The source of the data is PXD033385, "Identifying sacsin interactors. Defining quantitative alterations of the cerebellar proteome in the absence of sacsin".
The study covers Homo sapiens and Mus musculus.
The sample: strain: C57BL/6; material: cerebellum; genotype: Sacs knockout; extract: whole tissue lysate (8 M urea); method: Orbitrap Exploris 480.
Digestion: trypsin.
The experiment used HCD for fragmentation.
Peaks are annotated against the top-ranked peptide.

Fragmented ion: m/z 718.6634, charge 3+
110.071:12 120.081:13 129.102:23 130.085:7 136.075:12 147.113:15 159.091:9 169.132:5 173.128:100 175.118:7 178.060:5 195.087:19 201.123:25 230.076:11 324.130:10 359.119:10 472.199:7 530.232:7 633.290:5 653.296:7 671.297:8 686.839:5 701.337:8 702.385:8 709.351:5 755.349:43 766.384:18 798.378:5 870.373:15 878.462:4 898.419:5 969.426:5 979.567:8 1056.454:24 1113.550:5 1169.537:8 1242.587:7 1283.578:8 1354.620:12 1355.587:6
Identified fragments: {"H immonium": 110.071, "y1-H2O": 129.102, "y1-NH3": 130.085, "y1": 147.113, "W immonium": 159.091, "a2": 173.128, "b2": 201.123, "ND internal": 230.076, "NDE internal": 359.119, "NDEL internal": 472.199, "y4": 530.232, "y10-H2O^2+": 633.290, "y6": 755.349, "y13^2+": 798.378, "y7": 870.373, "y8": 1056.454, "y9": 1169.537, "y10": 1283.578, "y11": 1354.620}
Best candidate: TVNDELQANIWDPQHMDK, probability 0.90
Modifications: none
Calculated monoisotopic mass: 2152.9848 Da
Mass error: -7.6 ppm
Bonds covered: 10 of 17
Precursor neutral mass: 2152.968 Da
Residues whose order the peaks leave open: T1-V2, N3-E5, L6-Q7, P13-Q14, H15-D17